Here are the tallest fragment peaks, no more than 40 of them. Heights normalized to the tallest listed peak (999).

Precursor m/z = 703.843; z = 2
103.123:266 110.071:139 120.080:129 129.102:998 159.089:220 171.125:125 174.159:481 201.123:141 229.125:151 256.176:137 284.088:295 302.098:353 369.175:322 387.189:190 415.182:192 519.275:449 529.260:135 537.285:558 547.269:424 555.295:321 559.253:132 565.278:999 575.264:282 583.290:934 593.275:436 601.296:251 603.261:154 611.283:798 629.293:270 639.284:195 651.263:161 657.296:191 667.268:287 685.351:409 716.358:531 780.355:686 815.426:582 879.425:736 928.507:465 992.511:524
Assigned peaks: 667.268 y5 | 780.355 y6 | 879.425 y7 | 992.511 y8 | 302.098 b3 | 415.182 b4 | 716.358 y6-CH4SO | 815.426 y7-CH4SO | 928.507 y8-CH4SO | 284.088 b3-H2O | 387.189 a4
ID: EGDILVLM[Oxidation]ESER (90%)
Molecular formula: C58H99N15O23S
Cleavages seen: 5 of 11

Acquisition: Protease for the digest: trypsin.